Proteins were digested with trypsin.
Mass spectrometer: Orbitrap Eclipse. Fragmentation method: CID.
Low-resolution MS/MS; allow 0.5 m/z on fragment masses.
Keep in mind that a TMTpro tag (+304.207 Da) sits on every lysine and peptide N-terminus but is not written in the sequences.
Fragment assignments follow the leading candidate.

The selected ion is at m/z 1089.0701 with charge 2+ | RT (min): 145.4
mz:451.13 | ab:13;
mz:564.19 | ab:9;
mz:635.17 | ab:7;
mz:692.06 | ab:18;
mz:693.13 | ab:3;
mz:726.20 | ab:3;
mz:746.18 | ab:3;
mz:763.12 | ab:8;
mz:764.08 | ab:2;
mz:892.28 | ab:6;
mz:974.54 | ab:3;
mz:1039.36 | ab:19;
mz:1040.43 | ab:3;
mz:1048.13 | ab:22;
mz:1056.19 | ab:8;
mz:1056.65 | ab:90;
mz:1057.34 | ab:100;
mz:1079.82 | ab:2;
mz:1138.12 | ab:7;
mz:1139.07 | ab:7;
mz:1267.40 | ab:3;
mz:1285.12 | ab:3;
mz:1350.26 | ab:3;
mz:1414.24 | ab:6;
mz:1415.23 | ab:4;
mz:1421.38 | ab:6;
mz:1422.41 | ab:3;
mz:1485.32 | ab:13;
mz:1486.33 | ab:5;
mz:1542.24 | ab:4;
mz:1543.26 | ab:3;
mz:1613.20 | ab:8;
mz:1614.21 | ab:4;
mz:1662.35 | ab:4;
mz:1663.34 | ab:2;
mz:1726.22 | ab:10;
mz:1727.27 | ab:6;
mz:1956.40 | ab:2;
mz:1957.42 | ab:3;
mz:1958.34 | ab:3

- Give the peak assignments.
  y1 451.13; y2 564.19; y3 635.17; y6 1039.36; y10 1485.32; b4 692.06; b8 1138.12; b9 1285.12; b10 1414.24; b11 1542.24; prec-H2O^2+ 1079.82; b4 isotope 693.13; y6 isotope 1040.43; b10 isotope 1415.23; y10 isotope 1486.33; b11 isotope 1543.26

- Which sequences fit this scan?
  TGNDAM(+15.99)EVFEQALK
Chance of being right: 99%

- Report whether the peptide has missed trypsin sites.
  None present.